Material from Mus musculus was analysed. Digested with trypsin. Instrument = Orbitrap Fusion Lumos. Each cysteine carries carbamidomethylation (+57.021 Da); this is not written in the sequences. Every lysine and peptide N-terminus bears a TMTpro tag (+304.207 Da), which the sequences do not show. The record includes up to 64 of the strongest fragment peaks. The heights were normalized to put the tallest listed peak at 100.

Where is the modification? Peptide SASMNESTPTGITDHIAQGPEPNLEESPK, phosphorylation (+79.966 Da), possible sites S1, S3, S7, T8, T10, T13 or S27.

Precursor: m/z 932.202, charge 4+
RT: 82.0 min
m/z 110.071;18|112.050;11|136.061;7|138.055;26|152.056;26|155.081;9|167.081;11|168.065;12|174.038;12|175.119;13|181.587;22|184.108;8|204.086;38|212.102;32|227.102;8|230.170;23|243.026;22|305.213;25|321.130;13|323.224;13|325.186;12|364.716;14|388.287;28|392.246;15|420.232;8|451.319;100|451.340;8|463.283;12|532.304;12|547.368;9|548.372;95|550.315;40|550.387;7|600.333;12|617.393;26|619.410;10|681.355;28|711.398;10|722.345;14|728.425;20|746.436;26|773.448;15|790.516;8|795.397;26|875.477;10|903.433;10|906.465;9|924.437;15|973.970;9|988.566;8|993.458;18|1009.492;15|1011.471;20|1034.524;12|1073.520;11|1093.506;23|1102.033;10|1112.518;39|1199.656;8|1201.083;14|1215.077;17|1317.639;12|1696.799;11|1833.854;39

SASMNESTPTGITDHIAQGPEPNLEES[+79.9663]PK, modified at S27. Compatible with b17^2+ at 1009.492, b21^2+ at 1215.077 and b15 at 1833.854: S27. Not compatible: T13. The evidence from b17^2+ at 1009.492, b21^2+ at 1215.077 and b15 at 1833.854 fits S27 and not T10. The fragment evidence, b8 at 1112.518, b21^2+ at 1215.077 and b15 at 1833.854, agrees with S27 but not with T8.

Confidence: 0.99
Peak annotations:
451.319,y1
548.372,y2
392.246,b1
463.283,b2
550.315,b3
681.355,b4
795.397,b5
924.437,b6
1011.471,b7
1112.518,b8
1696.799,b14
1833.854,b15
973.970,b16^2+
1009.492,b17^2+
1073.520,b18^2+
1102.033,b19^2+
1215.077,b21^2+
617.393,y3-H3PO4
746.436,y4-H3PO4
875.477,y5-H3PO4
988.566,y6-H3PO4
1199.656,y8-H3PO4
600.333,y8-H3PO4^2+
532.304,b3-H2O
993.458,b7-H2O
155.081,int. GP
184.108,int. PN-CO
212.102,int. PN
227.102,int. PE
325.186,int. PNL
110.071,immonium H
305.213,cleaved tag